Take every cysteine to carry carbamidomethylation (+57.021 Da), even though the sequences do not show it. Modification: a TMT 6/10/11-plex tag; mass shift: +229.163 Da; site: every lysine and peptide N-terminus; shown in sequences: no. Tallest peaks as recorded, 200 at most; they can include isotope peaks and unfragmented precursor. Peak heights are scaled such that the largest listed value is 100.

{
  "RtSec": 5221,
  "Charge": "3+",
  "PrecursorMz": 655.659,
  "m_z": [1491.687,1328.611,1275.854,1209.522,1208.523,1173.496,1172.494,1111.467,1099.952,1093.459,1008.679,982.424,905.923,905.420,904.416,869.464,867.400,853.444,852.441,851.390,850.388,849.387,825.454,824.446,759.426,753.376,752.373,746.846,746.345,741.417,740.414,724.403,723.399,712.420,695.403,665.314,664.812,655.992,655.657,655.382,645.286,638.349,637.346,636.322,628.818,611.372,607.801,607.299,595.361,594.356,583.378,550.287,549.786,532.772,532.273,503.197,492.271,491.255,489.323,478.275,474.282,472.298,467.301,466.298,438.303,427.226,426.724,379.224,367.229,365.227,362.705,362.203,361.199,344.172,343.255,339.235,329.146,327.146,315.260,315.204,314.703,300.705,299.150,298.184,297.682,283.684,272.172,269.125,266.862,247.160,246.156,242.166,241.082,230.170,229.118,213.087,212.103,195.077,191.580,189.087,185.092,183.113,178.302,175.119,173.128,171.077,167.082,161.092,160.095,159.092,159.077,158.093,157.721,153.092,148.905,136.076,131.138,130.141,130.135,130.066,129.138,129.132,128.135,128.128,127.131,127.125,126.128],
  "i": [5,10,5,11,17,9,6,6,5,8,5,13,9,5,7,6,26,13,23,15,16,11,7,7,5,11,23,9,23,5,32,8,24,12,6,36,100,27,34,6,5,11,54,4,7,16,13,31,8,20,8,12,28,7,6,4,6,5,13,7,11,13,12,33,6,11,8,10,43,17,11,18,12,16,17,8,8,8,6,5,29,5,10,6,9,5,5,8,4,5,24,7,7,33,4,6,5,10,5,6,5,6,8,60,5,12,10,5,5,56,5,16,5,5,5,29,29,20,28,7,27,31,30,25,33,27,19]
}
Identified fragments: 126.128 -> reporter ion; 127.125 -> reporter ion; 127.131 -> reporter ion; 128.128 -> reporter ion; 128.135 -> reporter ion; 129.132 -> reporter ion; 129.138 -> reporter ion; 130.135 -> reporter ion; 130.141 -> reporter ion; 131.138 -> reporter ion; 136.076 -> Y immonium; 158.093 -> y1-NH3+; 159.092 -> W immonium; 160.095 -> W immonium isotope; 175.119 -> y1+; 230.170 -> tag ion; 314.703 -> b3++; 315.204 -> b3++ isotope; 315.260 -> a1+; 343.255 -> b1+; 344.172 -> y2-NH3+; 361.199 -> y2+; 379.224 -> b4++; 472.298 -> b2+; 474.282 -> y3+; 492.271 -> b6++; 549.786 -> b7++; 550.287 -> b7++ isotope; 607.299 -> b8++; 607.801 -> b8++ isotope; 611.372 -> b3-NH3+; 637.346 -> y4+; 638.349 -> y4+ isotope; 655.657 -> precursor+++; 655.992 -> precursor+++ isotope; 664.812 -> b9++; 665.314 -> b9++ isotope; 740.414 -> b4-NH3+; 741.417 -> b4-NH3+ isotope; 746.345 -> b10++; 746.846 -> b10++ isotope; 752.373 -> y5+; 753.376 -> y5+ isotope; 849.387 -> y6-H2O+; 867.400 -> y6+; 982.424 -> y7+; 1093.459 -> y8-H2O+; 1111.467 -> y8+; 1208.523 -> y9+; 1209.522 -> y9+ isotope; 1328.611 -> b9+; 1491.687 -> b10+
Proposed peptide: IEREPEDN[Deamidated]DYLWR [0.99]
Mods: deamidation on N8
Chemical formula: C84[13C]4H130N21[15N]O29
From protein: Anion exchange protein (Slc4a4, E9Q8N8)

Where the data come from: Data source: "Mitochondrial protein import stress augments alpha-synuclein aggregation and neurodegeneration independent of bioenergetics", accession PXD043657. Sample from Mus musculus. Recorded for this sample: material: spinal cord, Triton X-100 insoluble fraction; extract: 0.5% Triton X-100 insoluble fraction. Digestion of the proteins employed trypsin. Instrument: Orbitrap Fusion Lumos.